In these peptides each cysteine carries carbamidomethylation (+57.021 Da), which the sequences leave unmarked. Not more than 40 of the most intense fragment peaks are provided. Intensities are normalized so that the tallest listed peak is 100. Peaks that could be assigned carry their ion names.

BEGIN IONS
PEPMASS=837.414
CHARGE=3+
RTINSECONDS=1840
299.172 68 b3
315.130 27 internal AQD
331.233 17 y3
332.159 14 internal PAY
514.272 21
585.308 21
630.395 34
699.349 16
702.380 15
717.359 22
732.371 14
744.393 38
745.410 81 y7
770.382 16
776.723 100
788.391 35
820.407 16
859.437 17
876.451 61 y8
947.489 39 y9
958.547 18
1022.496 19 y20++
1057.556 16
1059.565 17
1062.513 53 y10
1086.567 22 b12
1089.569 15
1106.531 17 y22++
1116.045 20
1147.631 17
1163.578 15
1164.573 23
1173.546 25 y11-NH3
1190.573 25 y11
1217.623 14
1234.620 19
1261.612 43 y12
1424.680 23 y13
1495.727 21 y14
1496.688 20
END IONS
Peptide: NIAPAYGAGTVAYAQDAMN(deam)GLELAK
How sure: 90%
Mods: deamidation on N19
Calculated mass: 2509.2159 Da
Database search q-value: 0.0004
Protein match: Methionine synthase (metH, Q1DAW7)
Location: 806-830
Species: Myxococcus xanthus

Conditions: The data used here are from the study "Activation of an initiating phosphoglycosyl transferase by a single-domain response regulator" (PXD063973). The sample was obtained from Myxococcus xanthus DK 1622. The study asks how the phosphorylated single-domain response regulator EpsW activates exopolysaccharide biosynthesis in Myxococcus xanthus. It compares whole-cell proteomes of an epsW deletion mutant and wild type, and uses MiniTurbo proximity labelling (mTurbo-EpsW versus an sfGFP-mTurbo control) in wild type, difE and difD difG mutant backgrounds to find EpsW interaction partners. Conditions of this sample: strain: DK1622 background; material: cells. Digestion was done with trypsin. Spectra were acquired by HCD fragmentation; the instrument was Orbitrap Exploris 480.